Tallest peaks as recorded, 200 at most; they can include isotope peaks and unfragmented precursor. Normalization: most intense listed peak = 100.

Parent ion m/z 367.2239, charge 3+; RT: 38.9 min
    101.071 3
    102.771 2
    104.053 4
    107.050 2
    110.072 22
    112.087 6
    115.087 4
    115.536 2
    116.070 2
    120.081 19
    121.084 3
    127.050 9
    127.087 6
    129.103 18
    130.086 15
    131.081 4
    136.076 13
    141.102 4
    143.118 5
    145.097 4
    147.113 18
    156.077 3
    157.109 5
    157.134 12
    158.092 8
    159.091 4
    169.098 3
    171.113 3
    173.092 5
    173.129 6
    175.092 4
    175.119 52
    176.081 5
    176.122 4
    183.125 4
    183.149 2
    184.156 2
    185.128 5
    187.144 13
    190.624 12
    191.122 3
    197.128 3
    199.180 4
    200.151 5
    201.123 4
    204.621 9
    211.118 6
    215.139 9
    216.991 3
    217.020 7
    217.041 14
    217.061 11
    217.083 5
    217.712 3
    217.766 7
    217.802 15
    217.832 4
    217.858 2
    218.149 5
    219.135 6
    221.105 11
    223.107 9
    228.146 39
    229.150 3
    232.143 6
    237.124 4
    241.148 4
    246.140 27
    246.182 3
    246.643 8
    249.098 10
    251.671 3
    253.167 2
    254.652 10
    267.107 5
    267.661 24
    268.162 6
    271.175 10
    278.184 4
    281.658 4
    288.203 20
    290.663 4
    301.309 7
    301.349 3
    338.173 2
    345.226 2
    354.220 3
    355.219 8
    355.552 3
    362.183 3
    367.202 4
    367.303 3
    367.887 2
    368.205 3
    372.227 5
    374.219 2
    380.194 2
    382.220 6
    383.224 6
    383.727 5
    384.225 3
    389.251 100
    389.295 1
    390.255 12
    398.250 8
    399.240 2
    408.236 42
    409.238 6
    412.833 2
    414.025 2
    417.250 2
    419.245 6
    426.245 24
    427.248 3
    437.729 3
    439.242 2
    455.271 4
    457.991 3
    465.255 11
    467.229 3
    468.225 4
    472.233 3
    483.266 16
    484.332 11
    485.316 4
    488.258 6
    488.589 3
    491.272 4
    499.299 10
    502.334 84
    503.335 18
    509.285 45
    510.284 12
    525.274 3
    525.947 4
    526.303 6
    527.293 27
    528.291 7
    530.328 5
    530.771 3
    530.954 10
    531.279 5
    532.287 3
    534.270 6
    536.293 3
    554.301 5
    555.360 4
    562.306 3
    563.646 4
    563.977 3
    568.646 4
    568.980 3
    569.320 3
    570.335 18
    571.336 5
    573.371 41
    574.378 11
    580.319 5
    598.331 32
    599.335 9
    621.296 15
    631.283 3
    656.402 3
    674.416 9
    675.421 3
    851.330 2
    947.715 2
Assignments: 175.12 y1 +R, 288.20 y2 +L, 389.25 y3 +T, 502.33 y4 +L, 251.67 y4^2, 573.37 y5 +A, 674.42 y6 +T, 228.15 b2 +RA, 426.25 b4 +PT, 527.29 b5 +T, 598.33 b6 +A, 157.11 y1-H2O, 158.09 y1-NH3, 271.18 y2-NH3, 372.23 y3-NH3, 555.36 y5-H2O, 278.18 y5-H2O^2, 656.40 y6-H2O, 211.12 b2-NH3, 408.24 b4-H2O, 204.62 b4-H2O^2, 509.29 b5-H2O, 580.32 b6-H2O, 290.66 b6-H2O^2, 200.15 a2, 398.25 a4, 499.30 a5, 570.34 a6, 141.10 AP-CO internal, 145.10 TA-CO internal, 157.13 AL-CO internal, 169.10 AP internal, 173.09 TA internal, 185.13 AL internal, 187.14 LT-CO internal, 197.13 LT-H2O internal, 215.14 LT internal, 112.09 imm. R-NH3, 176.12 y1 iso1, 229.15 b2 iso1, 390.26 y3 iso1, 409.24 b4-H2O iso1, 427.25 b4 iso1, 503.34 y4 iso1, 510.28 b5-H2O iso1, 571.34 a6 iso1, 574.38 y5 iso1, 599.34 b6 iso1, 675.42 y6 iso1
Peptide call: RAPTTALTLR (confidence 99%)
Mods: none; Molecular formula: C47H86N16O14; Theoretical neutral mass: 1098.6509 Da; Matched intensity: 53%; Cleavages seen: 7 of 9; Species: Mus musculus; Precursor neutral mass: 1098.650 Da

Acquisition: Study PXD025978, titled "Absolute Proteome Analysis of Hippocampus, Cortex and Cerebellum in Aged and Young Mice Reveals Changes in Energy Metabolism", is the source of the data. The sample material stems from Mus musculus. Recorded for this sample: strain: C57BL/10J; extract: SDS lysate, MED FASP LysC and trypsin digest. The proteins had been digested by trypsin. Recorded with HCD fragmentation (instrument: Q Exactive HF).